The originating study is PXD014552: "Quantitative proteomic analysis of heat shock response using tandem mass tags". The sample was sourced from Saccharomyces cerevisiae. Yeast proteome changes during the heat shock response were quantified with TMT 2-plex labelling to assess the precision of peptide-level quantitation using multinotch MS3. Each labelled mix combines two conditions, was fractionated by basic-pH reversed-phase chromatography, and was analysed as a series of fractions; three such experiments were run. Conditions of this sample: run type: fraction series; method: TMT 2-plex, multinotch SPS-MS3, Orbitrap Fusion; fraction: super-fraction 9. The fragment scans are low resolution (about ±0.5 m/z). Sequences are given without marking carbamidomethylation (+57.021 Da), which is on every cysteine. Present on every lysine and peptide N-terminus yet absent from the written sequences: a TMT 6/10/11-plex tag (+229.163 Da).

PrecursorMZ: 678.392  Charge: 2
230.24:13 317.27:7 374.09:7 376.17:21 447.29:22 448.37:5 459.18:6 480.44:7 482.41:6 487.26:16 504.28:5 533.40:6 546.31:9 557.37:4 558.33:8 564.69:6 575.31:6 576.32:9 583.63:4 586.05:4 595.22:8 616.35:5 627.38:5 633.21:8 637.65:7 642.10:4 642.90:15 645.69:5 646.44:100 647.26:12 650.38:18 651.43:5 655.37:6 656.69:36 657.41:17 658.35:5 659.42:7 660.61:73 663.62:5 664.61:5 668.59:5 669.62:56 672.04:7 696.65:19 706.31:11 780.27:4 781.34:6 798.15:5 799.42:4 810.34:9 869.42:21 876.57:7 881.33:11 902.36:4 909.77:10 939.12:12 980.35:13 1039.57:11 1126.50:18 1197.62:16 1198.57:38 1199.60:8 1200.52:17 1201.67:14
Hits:
- SGIYCVAK	0.99
Theoretical neutral mass: 1354.7685 Da | Protein match: NADH kinase POS5, mitochondrial (POS5, Q06892) | Residues: 378-385 | Species: Saccharomyces cerevisiae | Order taken from the database: none
Annotated peaks:
230.24:13 [n/a] 317.27:7 [b1] 374.09:7 [b2] 376.17:21 [y1] 447.29:22 [y2] 448.37:5 [y2 iso1] 459.18:6 [a3] 480.44:7 [n/a] 482.41:6 [n/a] 487.26:16 [b3] 504.28:5 [n/a] 533.40:6 [n/a] 546.31:9 [y3] 557.37:4 [n/a] 558.33:8 [n/a] 564.69:6 [n/a] 575.31:6 [n/a] 576.32:9 [n/a] 583.63:4 [n/a] 586.05:4 [n/a] 595.22:8 [n/a] 616.35:5 [n/a] 627.38:5 [n/a] 633.21:8 [n/a] 637.65:7 [n/a] 642.10:4 [n/a] 642.90:15 [n/a] 645.69:5 [n/a] 646.44:100 [n/a] 647.26:12 [n/a] 650.38:18 [b4] 651.43:5 [b4 iso1] 655.37:6 [n/a] 656.69:36 [n/a] 657.41:17 [n/a] 658.35:5 [n/a] 659.42:7 [n/a] 660.61:73 [n/a] 663.62:5 [n/a] 664.61:5 [n/a] 668.59:5 [n/a] 669.62:56 [prec-H2O^2+] 672.04:7 [n/a] 696.65:19 [n/a] 706.31:11 [y4] 780.27:4 [n/a] 781.34:6 [n/a] 798.15:5 [n/a] 799.42:4 [n/a] 810.34:9 [b5] 869.42:21 [y5] 876.57:7 [n/a] 881.33:11 [n/a] 902.36:4 [n/a] 909.77:10 [n/a] 939.12:12 [n/a] 980.35:13 [b7] 1039.57:11 [y7] 1126.50:18 [n/a] 1197.62:16 [n/a] 1198.57:38 [n/a] 1199.60:8 [n/a] 1200.52:17 [n/a] 1201.67:14 [n/a]